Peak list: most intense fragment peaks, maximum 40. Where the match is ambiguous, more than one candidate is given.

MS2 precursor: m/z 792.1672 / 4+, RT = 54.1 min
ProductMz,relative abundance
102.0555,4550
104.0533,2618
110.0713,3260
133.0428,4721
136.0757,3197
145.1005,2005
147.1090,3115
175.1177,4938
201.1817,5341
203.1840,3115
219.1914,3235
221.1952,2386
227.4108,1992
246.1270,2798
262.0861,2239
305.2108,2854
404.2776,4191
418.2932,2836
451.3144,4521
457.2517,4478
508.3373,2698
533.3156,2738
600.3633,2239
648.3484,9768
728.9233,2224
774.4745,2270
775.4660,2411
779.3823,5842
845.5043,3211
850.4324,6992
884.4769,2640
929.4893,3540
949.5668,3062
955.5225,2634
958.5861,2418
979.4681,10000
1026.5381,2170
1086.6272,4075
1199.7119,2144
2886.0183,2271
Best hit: [iTRAQ8plex]-VEDMAELTC[Carbamidomethyl]LNEASVLHNLK[iTRAQ8plex]DR, near certain, 99%
Modifications: an iTRAQ 8-plex tag on the N-terminus, carbamidomethylation on C9 and an iTRAQ 8-plex tag on K20; Molecular formula: C120[13C]14H225N37[15N]2O44S2; Monoisotopic mass: 3164.6419 Da; Bonds covered: 11 of 21; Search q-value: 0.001; Neutral mass: 3164.640 Da; Residues the ladder does not order: L7-E12, A13-V15, N18-D21
Labelled peaks: 175.1177 y1, 949.5668 y5, 1086.6272 y6, 1199.7119 y7, 600.3633 y7++, 728.9233 y10++, 404.2776 b1, 533.3156 b2, 648.3484 b3, 779.3823 b4, 850.4324 b5, 979.4681 b6, 262.0861 int TC[Carbamidomethyl], 102.0555 imm. E, 104.0533 imm. M, 110.0713 imm. H, 133.0428 imm. C(cam), 305.2108 tag ion

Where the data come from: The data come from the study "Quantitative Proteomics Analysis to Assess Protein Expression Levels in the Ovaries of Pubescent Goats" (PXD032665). This one is from Capra hircus. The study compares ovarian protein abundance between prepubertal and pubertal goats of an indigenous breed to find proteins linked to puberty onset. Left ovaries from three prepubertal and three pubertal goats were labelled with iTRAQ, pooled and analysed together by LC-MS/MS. Sample details: strain: Anhui white goat; material: ovary; itraq mix: prepubertal and pubertal ovaries. Proteins were subjected to digestion with trypsin. Acquisition was done on Q Exactive HF.